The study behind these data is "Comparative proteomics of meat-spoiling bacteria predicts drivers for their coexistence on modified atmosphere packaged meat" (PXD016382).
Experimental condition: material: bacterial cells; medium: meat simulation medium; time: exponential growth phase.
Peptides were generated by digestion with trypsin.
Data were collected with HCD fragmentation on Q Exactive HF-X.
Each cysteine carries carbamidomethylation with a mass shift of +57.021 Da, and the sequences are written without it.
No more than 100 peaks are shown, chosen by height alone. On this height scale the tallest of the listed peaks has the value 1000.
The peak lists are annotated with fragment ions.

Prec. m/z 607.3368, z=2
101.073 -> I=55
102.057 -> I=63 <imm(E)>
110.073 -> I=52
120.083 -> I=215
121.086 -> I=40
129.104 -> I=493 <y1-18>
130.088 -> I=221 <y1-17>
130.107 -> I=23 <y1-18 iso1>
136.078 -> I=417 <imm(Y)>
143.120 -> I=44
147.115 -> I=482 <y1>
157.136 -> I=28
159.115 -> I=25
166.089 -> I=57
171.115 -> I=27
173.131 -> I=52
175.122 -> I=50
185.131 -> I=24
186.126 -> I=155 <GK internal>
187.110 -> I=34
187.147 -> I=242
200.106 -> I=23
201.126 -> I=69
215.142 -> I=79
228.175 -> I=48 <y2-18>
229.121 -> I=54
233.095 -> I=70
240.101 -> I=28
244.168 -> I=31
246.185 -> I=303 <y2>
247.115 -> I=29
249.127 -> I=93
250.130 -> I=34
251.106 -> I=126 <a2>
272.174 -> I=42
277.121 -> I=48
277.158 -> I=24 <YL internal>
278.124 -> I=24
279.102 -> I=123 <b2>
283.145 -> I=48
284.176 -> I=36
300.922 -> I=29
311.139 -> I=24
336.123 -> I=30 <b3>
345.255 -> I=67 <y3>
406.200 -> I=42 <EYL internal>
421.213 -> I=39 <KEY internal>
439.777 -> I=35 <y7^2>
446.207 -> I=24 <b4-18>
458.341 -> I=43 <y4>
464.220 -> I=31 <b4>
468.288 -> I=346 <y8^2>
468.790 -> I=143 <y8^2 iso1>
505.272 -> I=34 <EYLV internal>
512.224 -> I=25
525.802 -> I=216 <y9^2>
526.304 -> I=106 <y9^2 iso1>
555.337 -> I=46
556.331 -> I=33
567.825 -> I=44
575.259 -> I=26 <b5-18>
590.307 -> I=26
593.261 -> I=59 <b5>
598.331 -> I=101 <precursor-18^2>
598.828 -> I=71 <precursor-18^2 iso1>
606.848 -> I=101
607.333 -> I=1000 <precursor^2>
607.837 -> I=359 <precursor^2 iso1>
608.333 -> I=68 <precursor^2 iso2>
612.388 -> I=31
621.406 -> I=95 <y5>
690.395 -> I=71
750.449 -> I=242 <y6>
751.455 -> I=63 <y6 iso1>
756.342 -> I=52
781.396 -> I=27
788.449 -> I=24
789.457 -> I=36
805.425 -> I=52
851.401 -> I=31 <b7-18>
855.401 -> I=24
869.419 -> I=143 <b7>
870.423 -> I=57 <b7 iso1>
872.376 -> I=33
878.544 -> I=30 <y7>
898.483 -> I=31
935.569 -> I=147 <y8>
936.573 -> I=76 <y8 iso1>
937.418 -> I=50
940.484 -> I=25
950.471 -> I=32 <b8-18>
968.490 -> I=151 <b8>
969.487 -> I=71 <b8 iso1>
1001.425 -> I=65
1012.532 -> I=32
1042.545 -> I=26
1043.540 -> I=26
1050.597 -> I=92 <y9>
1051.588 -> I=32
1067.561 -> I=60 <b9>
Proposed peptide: YDGKEYLVVK
Certainty: 0.99
Modifications: none
Mass error: +16.5 ppm
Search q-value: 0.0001
From protein: Co-chaperonin GroES (groES, A0AAW9JQ77)
Position in protein: 76-85